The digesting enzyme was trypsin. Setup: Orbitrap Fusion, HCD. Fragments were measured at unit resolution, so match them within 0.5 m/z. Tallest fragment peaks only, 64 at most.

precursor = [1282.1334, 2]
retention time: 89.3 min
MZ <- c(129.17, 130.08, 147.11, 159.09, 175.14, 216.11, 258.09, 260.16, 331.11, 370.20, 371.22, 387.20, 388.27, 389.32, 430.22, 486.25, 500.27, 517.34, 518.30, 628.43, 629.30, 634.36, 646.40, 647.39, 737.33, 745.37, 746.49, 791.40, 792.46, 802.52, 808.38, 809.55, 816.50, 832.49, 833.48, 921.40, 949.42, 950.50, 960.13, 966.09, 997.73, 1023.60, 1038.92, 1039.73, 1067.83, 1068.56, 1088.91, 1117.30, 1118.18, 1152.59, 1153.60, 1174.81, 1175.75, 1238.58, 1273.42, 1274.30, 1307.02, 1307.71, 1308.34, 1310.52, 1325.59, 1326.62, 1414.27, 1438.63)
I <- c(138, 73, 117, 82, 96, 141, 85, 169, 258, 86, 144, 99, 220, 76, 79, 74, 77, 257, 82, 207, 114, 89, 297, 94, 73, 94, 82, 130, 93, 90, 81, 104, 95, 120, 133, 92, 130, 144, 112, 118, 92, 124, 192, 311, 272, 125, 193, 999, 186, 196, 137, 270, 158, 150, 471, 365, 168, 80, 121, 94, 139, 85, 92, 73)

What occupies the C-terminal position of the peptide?
Lysine, symbol K.

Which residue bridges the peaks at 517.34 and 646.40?
Spacing 129.06 -> glutamate (E), residue mass 129.04.

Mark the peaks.
- y1, 147.11
- y2, 260.16
- y3, 388.27
- y4, 517.34
- y5, 646.40
- y6, 745.37
- y7, 832.49
- y18^2, 1067.83
- y19^2, 1117.30
- y20^2, 1174.81
- y21^2, 1238.58
- b2, 216.11
- b3, 331.11
- b4, 430.22
- b6, 634.36
- b8, 949.42
- b20^2, 1152.59
- y1-H2O, 129.17
- y3-H2O, 370.20
- y3-NH3, 371.22
- y4-NH3, 500.27
- y5-H2O, 628.43
- a8, 921.40
- parent-H2O^2, 1273.42
- imm(W), 159.09
- y3 13C, 389.32
- y4 13C, 518.30
- y5 13C, 647.39

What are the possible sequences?
SQDVGFWEGEVVRELSVEEQIK 99%

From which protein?
LIM domain and actin-binding protein 1 (Lima1, Q9ERG0), residues 720 to 741.

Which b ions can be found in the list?
b2, b3, b4, b6, b8 and b20.